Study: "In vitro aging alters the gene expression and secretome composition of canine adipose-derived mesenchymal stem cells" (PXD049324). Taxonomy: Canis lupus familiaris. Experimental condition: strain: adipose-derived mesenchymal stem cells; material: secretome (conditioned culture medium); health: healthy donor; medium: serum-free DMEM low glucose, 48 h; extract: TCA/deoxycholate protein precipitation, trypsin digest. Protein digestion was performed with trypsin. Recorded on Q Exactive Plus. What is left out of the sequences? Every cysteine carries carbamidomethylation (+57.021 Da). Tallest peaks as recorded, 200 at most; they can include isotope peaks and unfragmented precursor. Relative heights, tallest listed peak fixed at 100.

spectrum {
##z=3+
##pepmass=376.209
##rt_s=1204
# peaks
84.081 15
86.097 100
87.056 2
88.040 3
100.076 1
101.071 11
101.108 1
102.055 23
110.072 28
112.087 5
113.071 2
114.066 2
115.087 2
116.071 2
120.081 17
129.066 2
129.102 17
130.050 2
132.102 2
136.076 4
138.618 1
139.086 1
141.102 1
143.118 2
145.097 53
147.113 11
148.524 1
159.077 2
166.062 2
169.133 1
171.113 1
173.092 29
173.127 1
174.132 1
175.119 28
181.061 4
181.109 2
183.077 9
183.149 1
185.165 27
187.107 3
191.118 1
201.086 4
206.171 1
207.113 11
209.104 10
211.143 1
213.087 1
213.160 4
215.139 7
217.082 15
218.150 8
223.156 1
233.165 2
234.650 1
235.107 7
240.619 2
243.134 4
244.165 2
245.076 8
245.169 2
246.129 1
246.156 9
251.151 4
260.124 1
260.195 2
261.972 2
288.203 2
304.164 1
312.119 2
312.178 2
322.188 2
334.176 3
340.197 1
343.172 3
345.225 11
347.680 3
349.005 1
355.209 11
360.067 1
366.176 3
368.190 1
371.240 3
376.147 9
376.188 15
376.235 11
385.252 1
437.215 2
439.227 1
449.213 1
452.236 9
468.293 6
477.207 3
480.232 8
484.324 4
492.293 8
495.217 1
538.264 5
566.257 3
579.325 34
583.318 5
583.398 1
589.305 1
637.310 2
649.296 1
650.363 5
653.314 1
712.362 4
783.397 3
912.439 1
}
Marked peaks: {"84.081": "imm. K-NH3", "86.097": "imm. L/I", "88.040": "imm. D", "101.108": "imm. K", "102.055": "imm. E", "110.072": "imm. H", "129.102": "y1-H2O", "147.113": "y1", "185.165": "a2", "213.160": "b2", "218.150": "y2", "234.650": "y4++", "322.188": "int. IHA", "347.680": "y6-H2O++", "355.209": "y3", "366.176": "int. DIH", "437.215": "int. DIHA", "468.293": "y4", "495.217": "int. EDIH", "583.318": "y5", "712.362": "y6", "783.397": "y7", "912.439": "y8"}
Shortlist:
* VIEAEDIHAK with an M+2 precursor | very likely, 90%
Modified residues: none
Chemical formula: C49H81N13O17
Explained intensity: 38%
Cleavages seen: 8 of 9
Protein match: Methanethiol oxidase (SELENBP1, A0A8C0SJE9)
Protein positions: 121-130
Organism: Canis lupus